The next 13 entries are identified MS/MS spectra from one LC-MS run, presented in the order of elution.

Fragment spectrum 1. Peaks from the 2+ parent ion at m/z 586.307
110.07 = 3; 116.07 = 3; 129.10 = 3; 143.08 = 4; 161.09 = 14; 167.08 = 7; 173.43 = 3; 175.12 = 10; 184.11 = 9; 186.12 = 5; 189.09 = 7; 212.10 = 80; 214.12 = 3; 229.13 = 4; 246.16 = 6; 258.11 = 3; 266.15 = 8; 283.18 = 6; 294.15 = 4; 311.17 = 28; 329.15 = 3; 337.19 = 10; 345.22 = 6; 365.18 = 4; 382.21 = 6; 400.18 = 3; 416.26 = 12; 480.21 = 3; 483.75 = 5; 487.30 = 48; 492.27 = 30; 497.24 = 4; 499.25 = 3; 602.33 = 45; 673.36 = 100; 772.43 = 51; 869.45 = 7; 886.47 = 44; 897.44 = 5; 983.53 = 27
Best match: TSPNVADAAVAR
Probability correct: 0.99
Monoisotopic mass: 1170.5993 Da; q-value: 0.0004
Fragment annotation: 143.08 internal AA, 161.09 a2, 175.12 y1, 184.11 internal PN-CO, 186.12 internal NV-CO, 189.09 b2, 212.10 internal PN, 214.12 internal NV, 229.13 y2-NH3, 246.16 y2, 258.11 internal ADA, 311.17 internal PNV, 329.15 internal ADAA, 337.19 y7++, 345.22 y3, 382.21 internal PNVA, 400.18 b4, 416.26 y4, 483.75 y10-NH3++, 487.30 y5, 492.27 y10++, 497.24 internal PNVAD, 499.25 b5, 602.33 y6, 673.36 y7, 772.43 y8, 869.45 y9-NH3, 886.47 y9, 983.53 y10

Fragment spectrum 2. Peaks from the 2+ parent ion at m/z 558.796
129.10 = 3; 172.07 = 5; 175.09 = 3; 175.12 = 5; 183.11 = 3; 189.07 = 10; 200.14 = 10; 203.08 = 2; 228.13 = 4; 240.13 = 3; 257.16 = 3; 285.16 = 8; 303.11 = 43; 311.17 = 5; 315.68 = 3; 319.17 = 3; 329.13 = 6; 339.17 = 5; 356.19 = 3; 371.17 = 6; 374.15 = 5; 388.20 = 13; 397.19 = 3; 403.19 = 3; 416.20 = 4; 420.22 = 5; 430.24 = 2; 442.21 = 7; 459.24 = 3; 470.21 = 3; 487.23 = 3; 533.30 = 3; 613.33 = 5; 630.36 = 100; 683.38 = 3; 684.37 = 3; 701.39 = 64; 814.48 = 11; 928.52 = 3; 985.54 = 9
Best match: MGNIAPLTGSR
Probability correct: 0.99
Monoisotopic mass: 1115.5757 Da; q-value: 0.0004
Fragment annotation: 172.07 internal GN, 175.12 y1, 189.07 b2, 200.14 internal NI-CO, 228.13 internal NI, 285.16 internal GNI, 303.11 b3, 315.68 y6++, 319.17 y3, 356.19 internal GNIA, 388.20 a4, 403.19 y4-NH3, 416.20 b4, 420.22 y4, 459.24 a5, 470.21 b5-NH3, 487.23 b5, 533.30 y5, 613.33 y6-NH3, 630.36 y6, 683.38 y7-H2O, 684.37 y7-NH3, 701.39 y7, 814.48 y8, 928.52 y9, 985.54 y10

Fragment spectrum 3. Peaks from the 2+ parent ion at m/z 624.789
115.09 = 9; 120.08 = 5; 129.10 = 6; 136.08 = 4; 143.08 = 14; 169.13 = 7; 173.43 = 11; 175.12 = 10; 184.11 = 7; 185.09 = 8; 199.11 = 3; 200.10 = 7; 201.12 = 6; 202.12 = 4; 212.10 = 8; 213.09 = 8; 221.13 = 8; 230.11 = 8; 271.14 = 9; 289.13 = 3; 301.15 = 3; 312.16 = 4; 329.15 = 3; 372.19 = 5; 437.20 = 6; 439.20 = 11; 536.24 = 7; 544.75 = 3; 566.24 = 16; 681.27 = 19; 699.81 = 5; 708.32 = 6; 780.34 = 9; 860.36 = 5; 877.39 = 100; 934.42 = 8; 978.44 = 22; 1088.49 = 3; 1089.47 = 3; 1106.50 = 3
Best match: AAQTPVDEMMR
Probability correct: 0.99
Monoisotopic mass: 1247.5638 Da; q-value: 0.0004
Fragment annotation: 115.09 a2, 143.08 b2, 175.12 y1, 199.11 internal TP, 200.10 internal AQ, 202.12 internal QT-CO, 212.10 internal QT-H2O, 230.11 internal QT, 271.14 b3, 289.13 y2-NH3, 301.15 internal AQT, 312.16 internal PVD, 372.19 b4, 437.20 y3, 439.20 y7++, 544.75 y9-H2O++, 566.24 y4, 681.27 y5, 780.34 y6, 860.36 y7-NH3, 877.39 y7, 978.44 y8, 1088.49 y9-H2O, 1089.47 y9-NH3, 1106.50 y9

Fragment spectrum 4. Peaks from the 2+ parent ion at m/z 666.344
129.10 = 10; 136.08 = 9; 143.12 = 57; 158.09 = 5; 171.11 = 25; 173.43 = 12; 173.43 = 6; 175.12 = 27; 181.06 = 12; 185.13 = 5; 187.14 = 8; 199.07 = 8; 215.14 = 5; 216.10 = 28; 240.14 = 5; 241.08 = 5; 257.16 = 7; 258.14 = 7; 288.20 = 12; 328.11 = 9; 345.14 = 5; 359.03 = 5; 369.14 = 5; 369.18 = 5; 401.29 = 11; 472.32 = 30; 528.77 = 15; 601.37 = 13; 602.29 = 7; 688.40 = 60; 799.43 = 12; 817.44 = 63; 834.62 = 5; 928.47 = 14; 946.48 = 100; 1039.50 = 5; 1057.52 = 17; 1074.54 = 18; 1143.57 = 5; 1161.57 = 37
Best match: GLSQEESEALLR
Probability correct: 0.99
Monoisotopic mass: 1330.6729 Da; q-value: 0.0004
Fragment annotation: 143.12 a2, 158.09 y1-NH3, 171.11 b2, 175.12 y1, 185.13 internal AL, 216.10 internal SQ, 240.14 b3-H2O, 258.14 b3, 288.20 y2, 345.14 internal SQE, 369.18 b4-NH3, 401.29 y3, 472.32 y4, 528.77 y9-H2O++, 601.37 y5, 688.40 y6, 799.43 y7-H2O, 817.44 y7, 928.47 y8-H2O, 946.48 y8, 1057.52 y9-NH3, 1074.54 y9, 1143.57 y10-H2O, 1161.57 y10

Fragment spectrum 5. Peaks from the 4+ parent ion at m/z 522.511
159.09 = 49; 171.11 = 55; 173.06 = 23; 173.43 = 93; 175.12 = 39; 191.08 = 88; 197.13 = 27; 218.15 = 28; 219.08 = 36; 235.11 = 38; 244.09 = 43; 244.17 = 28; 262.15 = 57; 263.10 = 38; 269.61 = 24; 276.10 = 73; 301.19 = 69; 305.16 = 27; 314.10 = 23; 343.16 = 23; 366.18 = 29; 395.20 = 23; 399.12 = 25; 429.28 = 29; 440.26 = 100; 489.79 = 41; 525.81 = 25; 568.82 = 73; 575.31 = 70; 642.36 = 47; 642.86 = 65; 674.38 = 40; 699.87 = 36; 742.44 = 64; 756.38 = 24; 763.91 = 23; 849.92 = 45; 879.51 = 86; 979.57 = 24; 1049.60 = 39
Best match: SMGLGDQDFSAVHEAIKGPK
Probability correct: 0.99
Monoisotopic mass: 2086.0153 Da; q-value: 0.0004
Fragment annotation: 171.11 internal GL, 173.06 internal GD, 191.08 a2, 219.08 b2, 235.11 internal FS, 244.09 internal DQ, 244.17 y2, 263.10 internal DF, 276.10 b3, 301.19 y3, 343.16 internal GLGD, 366.18 internal VHE, 395.20 internal SAVH, 429.28 y4, 440.26 y8++, 489.79 y9++, 568.82 y11++, 642.36 y12++, 642.86 y12++ isotope, 699.87 y13++, 742.44 y7, 763.91 y14++, 849.92 y16++, 879.51 y8, 1049.60 y10

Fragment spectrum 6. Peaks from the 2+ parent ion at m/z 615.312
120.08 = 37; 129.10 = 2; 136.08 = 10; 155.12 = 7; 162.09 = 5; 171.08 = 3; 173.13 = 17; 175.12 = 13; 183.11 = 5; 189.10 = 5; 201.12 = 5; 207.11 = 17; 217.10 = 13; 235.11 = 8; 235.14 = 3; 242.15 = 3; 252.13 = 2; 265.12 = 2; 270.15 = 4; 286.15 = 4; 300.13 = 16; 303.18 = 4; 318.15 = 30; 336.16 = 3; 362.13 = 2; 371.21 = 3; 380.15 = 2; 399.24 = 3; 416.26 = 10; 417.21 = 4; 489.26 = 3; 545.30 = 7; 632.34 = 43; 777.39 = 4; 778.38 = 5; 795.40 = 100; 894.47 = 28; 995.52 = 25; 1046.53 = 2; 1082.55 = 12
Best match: FSTVYSELQR
Probability correct: 0.99
Monoisotopic mass: 1228.6088 Da; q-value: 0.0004
Fragment annotation: 120.08 imm F, 136.08 imm Y, 173.13 internal TV-CO, 175.12 y1, 183.11 internal TV-H2O, 201.12 internal TV, 207.11 a2, 217.10 b2-H2O, 235.11 b2, 242.15 internal LQ, 286.15 y2-NH3, 303.18 y2, 318.15 b3-H2O, 336.16 b3, 362.13 internal YSE-H2O, 380.15 internal YSE, 399.24 y3-NH3, 416.26 y3, 417.21 b4-H2O, 489.26 y8-H2O++, 545.30 y4, 632.34 y5, 777.39 y6-H2O, 778.38 y6-NH3, 795.40 y6, 894.47 y7, 995.52 y8, 1082.55 y9

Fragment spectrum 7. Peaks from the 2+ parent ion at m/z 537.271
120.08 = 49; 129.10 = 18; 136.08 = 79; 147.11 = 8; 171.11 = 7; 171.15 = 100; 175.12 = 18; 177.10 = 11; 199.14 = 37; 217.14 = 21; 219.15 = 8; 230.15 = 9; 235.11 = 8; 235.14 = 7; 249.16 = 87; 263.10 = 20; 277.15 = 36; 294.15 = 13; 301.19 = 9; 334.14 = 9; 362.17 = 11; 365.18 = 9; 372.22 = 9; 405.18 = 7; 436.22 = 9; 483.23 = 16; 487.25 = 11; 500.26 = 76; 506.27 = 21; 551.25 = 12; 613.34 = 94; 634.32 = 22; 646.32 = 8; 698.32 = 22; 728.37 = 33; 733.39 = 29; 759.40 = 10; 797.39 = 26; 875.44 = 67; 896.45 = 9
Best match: LYVFDAAM[+15.9949]K
Probability correct: 0.99
Monoisotopic mass: 1072.5263 Da; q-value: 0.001
Fragment annotation: 120.08 imm F, 129.10 y1-H2O, 136.08 imm Y, 147.11 y1, 230.15 y2-CH4SO, 249.16 a2, 277.15 b2, 294.15 y2, 301.19 y3-CH4SO, 334.14 internal FDA, 362.17 internal VFD, 365.18 y3, 372.22 y4-CH4SO, 405.18 internal FDAA, 436.22 y4, 487.25 y5-CH4SO, 551.25 y5, 634.32 y6-CH4SO, 698.32 y6, 733.39 y7-CH4SO, 797.39 y7, 896.45 y8-CH4SO

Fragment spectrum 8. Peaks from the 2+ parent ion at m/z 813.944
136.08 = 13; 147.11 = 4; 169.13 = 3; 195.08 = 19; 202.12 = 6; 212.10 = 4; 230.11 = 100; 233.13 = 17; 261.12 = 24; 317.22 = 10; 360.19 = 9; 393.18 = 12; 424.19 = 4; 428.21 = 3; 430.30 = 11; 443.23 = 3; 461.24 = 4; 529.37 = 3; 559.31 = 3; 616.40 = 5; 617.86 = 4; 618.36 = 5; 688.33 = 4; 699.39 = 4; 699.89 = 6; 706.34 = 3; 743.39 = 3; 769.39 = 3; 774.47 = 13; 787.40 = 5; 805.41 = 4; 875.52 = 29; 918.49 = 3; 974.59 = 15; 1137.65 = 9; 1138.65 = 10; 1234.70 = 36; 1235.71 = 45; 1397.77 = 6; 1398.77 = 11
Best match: TQYPYVTGTSVIGIK
Probability correct: 0.99
Monoisotopic mass: 1625.8665 Da; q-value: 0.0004
Fragment annotation: 136.08 imm Y, 147.11 y1, 202.12 a2, 212.10 b2-H2O, 230.11 b2, 233.13 internal YP-CO, 261.12 internal YP, 317.22 y3, 360.19 internal PYV, 393.18 b3, 424.19 internal YPY, 430.30 y4, 461.24 internal PYVT, 529.37 y5, 616.40 y6, 617.86 y12++, 618.36 y12++ isotope, 699.39 y13++, 774.47 y8, 875.52 y9, 974.59 y10, 1137.65 y11, 1138.65 y11 isotope, 1234.70 y12, 1235.71 y12 isotope, 1397.77 y13

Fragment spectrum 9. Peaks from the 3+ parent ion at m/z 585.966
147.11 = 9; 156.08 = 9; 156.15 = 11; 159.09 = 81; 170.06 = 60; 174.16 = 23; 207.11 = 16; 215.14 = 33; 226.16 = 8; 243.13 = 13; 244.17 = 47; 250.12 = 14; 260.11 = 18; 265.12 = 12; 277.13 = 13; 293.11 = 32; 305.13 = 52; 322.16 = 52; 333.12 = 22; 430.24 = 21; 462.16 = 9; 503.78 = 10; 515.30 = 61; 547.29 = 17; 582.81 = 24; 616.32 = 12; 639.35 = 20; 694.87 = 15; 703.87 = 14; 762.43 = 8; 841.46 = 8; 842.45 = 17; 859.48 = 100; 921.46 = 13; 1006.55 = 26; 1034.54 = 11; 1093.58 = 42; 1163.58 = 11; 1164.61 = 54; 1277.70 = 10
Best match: WYEIASFPSRFQPK
Probability correct: 0.99
Monoisotopic mass: 1754.8780 Da; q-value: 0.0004
Fragment annotation: 147.11 y1, 159.09 imm W, 215.14 internal EI-CO, 226.16 y2-H2O, 243.13 internal EI, 244.17 y2, 265.12 internal YE-CO, 293.11 internal YE, 322.16 a2, 430.24 y7++, 503.78 y8++, 547.29 y9++, 582.81 y10++, 616.32 internal PSRFQ, 639.35 y11++, 694.87 y12-H2O++, 703.87 y12++, 762.43 y6, 841.46 y7-H2O, 842.45 y7-NH3, 859.48 y7, 1006.55 y8, 1093.58 y9, 1164.61 y10, 1277.70 y11

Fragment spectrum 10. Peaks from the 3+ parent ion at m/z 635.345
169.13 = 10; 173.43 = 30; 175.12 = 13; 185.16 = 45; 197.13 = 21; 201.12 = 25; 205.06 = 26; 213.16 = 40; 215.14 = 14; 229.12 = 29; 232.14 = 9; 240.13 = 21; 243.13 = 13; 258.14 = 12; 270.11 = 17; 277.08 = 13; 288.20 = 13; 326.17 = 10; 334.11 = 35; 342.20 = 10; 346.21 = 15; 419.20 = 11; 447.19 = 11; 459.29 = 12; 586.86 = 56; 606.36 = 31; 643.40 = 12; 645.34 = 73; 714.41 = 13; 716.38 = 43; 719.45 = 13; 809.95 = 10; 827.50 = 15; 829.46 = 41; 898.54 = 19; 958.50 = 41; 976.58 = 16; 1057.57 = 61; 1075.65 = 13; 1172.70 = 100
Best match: GDLGM[+15.9949]EIPVEKIFLAQK
Probability correct: 0.99
Monoisotopic mass: 1903.0125 Da; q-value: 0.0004
Fragment annotation: 258.14 a3, 326.17 internal PVE, 334.11 internal GM[+15.9949]E, 346.21 y3, 447.19 internal LGM[+15.9949]E, 459.29 y4, 586.86 y10++, 606.36 y5, 643.40 y11++, 714.41 internal PVEKIF, 719.45 y6, 809.95 y14++, 976.58 y8, 1075.65 y9, 1172.70 y10

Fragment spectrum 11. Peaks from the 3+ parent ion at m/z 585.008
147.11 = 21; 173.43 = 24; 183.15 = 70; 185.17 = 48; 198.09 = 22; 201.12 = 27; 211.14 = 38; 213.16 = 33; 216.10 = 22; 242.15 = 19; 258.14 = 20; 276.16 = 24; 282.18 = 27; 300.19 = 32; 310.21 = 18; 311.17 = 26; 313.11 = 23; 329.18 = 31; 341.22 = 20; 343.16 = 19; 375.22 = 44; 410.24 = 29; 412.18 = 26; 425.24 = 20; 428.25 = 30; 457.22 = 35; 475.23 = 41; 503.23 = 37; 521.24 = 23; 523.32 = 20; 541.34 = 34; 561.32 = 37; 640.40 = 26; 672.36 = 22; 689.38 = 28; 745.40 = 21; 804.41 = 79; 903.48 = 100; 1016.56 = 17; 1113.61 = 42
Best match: VLQSLVPIVDQSVVEK
Probability correct: 0.99
Monoisotopic mass: 1752.0033 Da; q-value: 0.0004
Fragment annotation: 147.11 y1, 183.15 internal PI-CO, 185.17 a2, 198.09 internal QS-H2O, 201.12 internal SL, 211.14 internal PI, 213.16 b2, 216.10 internal QS, 242.15 internal LQ, 258.14 y2-H2O, 276.16 y2, 282.18 internal SLV-H2O, 300.19 internal SLV, 310.21 internal LVP, 311.17 internal LQS-H2O, 329.18 internal LQS, 341.22 b3, 343.16 internal VDQ, 375.22 y3, 410.24 b4-H2O, 425.24 internal PIVD, 428.25 b4, 523.32 b5-H2O, 541.34 b5, 561.32 y5, 640.40 b6, 672.36 y6-NH3, 689.38 y6, 804.41 y7, 903.48 y8, 1016.56 y9, 1113.61 y10

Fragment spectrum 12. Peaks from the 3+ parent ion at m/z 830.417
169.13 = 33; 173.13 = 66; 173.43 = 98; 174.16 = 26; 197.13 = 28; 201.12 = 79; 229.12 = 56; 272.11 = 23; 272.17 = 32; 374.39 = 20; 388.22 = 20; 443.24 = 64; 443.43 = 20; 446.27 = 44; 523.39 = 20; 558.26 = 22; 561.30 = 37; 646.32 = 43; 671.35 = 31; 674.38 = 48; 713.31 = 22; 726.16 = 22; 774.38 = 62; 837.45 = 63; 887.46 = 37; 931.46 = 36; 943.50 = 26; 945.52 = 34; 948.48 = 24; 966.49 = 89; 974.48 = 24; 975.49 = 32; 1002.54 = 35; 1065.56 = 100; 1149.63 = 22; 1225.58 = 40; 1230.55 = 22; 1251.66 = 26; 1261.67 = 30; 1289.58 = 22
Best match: SIPKDAAYQIINDELM[+15.9949]LDGNPR
Probability correct: 0.90
Monoisotopic mass: 2488.2268 Da; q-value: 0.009
Fragment annotation: 173.13 a2, 201.12 b2, 272.17 y2, 443.24 y4, 558.26 y5, 646.32 internal PKDAAY, 671.35 y6, 931.46 y8, 966.49 b17++, 974.48 b9, 1225.58 y11-CH4SO, 1289.58 y11

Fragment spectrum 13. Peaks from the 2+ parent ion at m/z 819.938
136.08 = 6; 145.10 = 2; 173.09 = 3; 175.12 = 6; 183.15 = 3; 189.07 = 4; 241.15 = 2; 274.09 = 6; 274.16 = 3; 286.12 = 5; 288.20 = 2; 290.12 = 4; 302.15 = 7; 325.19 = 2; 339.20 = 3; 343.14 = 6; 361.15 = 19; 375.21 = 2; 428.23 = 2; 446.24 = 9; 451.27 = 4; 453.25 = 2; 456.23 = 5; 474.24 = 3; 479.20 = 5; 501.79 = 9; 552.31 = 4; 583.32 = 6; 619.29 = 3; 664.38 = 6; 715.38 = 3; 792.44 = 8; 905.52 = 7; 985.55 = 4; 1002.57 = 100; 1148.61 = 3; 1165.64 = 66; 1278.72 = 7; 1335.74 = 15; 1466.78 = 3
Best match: ATMGIYPLQNVYIR
Probability correct: 0.99
Monoisotopic mass: 1637.8599 Da; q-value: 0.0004
Fragment annotation: 136.08 imm Y, 145.10 a2, 173.09 b2, 175.12 y1, 189.07 internal MG, 286.12 b3-H2O, 288.20 y2, 290.12 internal TMG, 302.15 internal MGI, 339.20 internal PLQ, 343.14 b4-H2O, 361.15 b4, 446.24 a5, 451.27 y3, 453.25 internal PLQN, 456.23 b5-H2O, 474.24 b5, 501.79 y8++, 552.31 internal PLQNV, 583.32 y9++, 619.29 b6-H2O, 664.38 y5, 715.38 internal PLQNVY, 792.44 y6, 905.52 y7, 985.55 y8-NH3, 1002.57 y8, 1148.61 y9-NH3, 1165.64 y9, 1278.72 y10, 1335.74 y11, 1466.78 y12

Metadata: The proteins were cleaved with trypsin. For these measurements the instrument was Orbitrap Fusion and fragmentation was done by HCD.